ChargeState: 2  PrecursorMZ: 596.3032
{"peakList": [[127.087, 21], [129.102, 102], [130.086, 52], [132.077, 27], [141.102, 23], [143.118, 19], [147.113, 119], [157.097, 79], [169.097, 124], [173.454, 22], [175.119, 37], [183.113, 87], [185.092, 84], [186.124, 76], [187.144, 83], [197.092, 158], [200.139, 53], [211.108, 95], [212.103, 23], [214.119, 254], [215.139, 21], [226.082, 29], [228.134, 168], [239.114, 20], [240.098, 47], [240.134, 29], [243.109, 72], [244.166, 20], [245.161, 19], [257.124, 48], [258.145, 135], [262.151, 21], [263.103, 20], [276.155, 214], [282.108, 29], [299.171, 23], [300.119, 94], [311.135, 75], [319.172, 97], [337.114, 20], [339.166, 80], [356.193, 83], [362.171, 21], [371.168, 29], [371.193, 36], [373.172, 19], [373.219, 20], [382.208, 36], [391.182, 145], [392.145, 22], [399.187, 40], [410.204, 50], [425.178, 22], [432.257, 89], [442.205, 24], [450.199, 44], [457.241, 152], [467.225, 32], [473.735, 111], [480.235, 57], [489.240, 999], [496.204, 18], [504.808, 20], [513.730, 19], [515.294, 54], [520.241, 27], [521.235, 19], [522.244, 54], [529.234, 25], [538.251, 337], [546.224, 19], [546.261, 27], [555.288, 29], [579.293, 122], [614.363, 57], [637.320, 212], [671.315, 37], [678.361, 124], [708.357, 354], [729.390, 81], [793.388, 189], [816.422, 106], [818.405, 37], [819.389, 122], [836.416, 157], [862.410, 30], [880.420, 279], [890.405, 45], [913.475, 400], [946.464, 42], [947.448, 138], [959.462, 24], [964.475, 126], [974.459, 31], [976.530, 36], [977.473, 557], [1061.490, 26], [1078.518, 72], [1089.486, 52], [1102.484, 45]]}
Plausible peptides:
1. LNQQAVFDEK, almost certain
Mods: none; Molecular formula: C52H82N14O18; Calculated mass: 1190.5932 Da; Error: -1.1 ppm; Matched intensity: 36%; Cleavages seen: 9 of 9; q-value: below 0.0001; Protein's organism: Sulfurospirillum multivorans; Observed mass: 1190.592 Da; Order taken from the database: none
Marked peaks:
- y6, 708.357
- y4, 538.251
- y2, 276.155
- y5, 637.320
- b2, 228.134
- y7, 836.416
- y3, 391.182
- y8-17, 947.448
- y2-18, 258.145
- y8, 964.475
- y7-17, 819.389
- y1, 147.113
- y8-18^2, 473.735
- y1-18, 129.102
- b2-17, 211.108
- b3, 356.193
- b3-17, 339.166
- y9, 1078.518
- a2, 200.139
- y1-17, 130.086
- y8-18, 946.464
- y7-18, 818.405
- b4-17, 467.225
- int NQQ, 371.168
- b5, 555.288
- y4-18, 520.241
- y9-17, 1061.490
- int NQQA, 442.205
- int QAV, 299.171
- int FDE, 392.145
- int VFD, 362.171
- y3-18, 373.172

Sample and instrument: Organisms in this study: Sulfurospirillum multivorans and Sulfurospirillum cavolei NBRC 109482. Sample conditions: material: cells; extract: crude extract, short SDS gel cleanup. Proteolytic enzyme: trypsin. Instrument used: Orbitrap Fusion. Fragmentation used: HCD.